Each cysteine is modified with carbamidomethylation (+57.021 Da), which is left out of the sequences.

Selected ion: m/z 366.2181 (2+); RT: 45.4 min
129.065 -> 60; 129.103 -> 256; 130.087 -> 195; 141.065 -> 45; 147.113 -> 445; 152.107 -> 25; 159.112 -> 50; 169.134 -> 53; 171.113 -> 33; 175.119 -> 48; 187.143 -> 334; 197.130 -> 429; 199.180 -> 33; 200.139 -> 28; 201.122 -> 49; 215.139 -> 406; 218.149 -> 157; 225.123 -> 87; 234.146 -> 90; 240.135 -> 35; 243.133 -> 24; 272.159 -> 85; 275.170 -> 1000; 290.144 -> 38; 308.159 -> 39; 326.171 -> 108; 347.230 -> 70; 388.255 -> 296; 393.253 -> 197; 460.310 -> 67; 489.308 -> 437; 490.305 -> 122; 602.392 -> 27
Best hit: ELTIGAK, probability 99%
Modified residues: none
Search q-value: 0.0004
Source protein: Protein S100-A6 (S100a6, P05964)
Location: 41-47
Protein's organism: Rattus norvegicus
Observed mass: 730.422 Da
Peak annotations: 129.065 (internal GA) | 129.103 (y1-H2O) | 130.087 (y1-NH3) | 147.113 (y1) | 171.113 (internal IG) | 200.139 (y2-H2O) | 201.122 (y2-NH3) | 215.139 (a2) | 218.149 (y2) | 225.123 (b2-H2O) | 243.133 (b2) | 272.159 (internal TIG) | 275.170 (y3) | 326.171 (b3-H2O) | 388.255 (y4) | 489.308 (y5) | 602.392 (y6)

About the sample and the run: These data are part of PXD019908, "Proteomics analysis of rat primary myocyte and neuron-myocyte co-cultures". Sampled organism(s): Rattus norvegicus. Cell lysates run briefly into SDS-PAGE, in-gel reduction, alkylation and trypsin digestion; nanoLC on 50 cm C18 column with 2 h gradient, Q Exactive label-free DDA. Protein digestion was performed with trypsin. The instrument in this experiment was Q Exactive.